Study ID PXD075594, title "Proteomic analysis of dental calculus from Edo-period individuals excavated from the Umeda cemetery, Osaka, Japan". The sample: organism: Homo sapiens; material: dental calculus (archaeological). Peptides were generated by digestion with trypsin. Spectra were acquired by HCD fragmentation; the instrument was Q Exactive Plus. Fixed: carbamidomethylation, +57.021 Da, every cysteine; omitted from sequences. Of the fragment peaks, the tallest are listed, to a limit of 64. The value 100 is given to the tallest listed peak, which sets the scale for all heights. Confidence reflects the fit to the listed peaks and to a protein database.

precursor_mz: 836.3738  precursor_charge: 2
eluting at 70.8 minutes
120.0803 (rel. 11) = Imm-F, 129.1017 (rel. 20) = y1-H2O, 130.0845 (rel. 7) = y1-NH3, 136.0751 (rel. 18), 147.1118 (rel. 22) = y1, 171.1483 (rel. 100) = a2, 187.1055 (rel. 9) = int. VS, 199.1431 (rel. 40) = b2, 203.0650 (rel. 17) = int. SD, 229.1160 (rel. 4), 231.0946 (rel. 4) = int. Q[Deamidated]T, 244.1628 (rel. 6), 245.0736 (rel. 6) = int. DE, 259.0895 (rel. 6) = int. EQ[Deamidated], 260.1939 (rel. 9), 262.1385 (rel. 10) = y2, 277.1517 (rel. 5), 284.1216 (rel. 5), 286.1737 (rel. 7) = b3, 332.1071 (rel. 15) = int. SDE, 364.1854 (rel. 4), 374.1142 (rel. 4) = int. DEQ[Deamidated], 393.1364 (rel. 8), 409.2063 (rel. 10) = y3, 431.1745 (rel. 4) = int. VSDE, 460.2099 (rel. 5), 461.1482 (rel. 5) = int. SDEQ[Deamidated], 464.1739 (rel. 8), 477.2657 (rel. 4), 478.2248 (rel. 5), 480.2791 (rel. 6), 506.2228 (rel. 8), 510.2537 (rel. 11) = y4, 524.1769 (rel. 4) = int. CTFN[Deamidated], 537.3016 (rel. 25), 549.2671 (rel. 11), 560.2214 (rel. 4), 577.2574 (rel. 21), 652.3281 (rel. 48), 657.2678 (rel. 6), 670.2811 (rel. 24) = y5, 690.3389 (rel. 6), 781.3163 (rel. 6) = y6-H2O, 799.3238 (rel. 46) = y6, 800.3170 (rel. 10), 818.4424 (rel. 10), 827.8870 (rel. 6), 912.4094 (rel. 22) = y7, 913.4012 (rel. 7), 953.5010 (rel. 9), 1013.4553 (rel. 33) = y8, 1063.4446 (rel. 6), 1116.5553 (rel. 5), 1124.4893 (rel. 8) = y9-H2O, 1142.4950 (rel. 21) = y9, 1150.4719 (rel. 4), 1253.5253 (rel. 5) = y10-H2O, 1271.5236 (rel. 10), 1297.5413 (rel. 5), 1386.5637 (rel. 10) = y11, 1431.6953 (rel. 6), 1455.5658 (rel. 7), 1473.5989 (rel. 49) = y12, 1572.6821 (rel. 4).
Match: VVSDEQ[Deamidated]TIECTFN[Deamidated]K
Confidence: near certain
Modified residues: deamidation on Q6 and deamidation on N13; Monoisotopic mass: 1670.7345 Da; Precursor mass error: -0.9 ppm; Precursor neutral mass: 1670.733 Da